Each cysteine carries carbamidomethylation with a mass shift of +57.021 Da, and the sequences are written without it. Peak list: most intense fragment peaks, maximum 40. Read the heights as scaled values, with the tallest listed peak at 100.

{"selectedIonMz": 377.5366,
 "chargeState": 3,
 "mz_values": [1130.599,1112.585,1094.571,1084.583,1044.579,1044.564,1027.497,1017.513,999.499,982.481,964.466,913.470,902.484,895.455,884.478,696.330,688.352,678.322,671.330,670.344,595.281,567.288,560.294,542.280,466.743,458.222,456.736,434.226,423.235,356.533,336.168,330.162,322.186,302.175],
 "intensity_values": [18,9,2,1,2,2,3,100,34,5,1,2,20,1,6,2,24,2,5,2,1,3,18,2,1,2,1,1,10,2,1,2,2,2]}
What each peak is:
y2 +FR 322.186
y3 +T 423.235
y4 +H 560.294
y5 +Q 688.352
y6 +K[hydroxyisobutyryl] 902.484
y7 +D 1017.513
y4-H2O 542.280
y5-H2O 670.344
y5-NH3 671.330
y5-NH3++ 336.168
y6-H2O 884.478
y7-H2O 999.499
parent 1130.599
int DK[hydroxyisobutyryl]Q 458.222
int DK[hydroxyisobutyryl]QH 595.281
Call: LDK[hydroxyisobutyryl]QHTFR (fairly high)
Theoretical neutral mass: 1129.5880 Da | Matched intensity: 85% | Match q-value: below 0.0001 | Protein: Eukaryotic translation initiation factor 3 subunit B (Eif3b, Q8JZQ9) | Residues: 244-251 | Residues whose order the peaks leave open: F7-R8

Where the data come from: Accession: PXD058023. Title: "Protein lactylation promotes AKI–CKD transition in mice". Sample organism: Mus musculus. The study asks whether protein lactylation drives the transition from acute kidney injury to chronic kidney disease in mice. Severe and moderate ischemic AKI models (35 or 25 min bilateral renal ischemia) were compared, and the lactylome of kidney tissue was profiled over time after injury. Conditions of this sample: material: kidney. For digestion, trypsin was used. The measurements were made on timsTOF Pro. These are deconvoluted peaks, so an ion of higher charge, the precursor included, can appear at its 1+ m/z.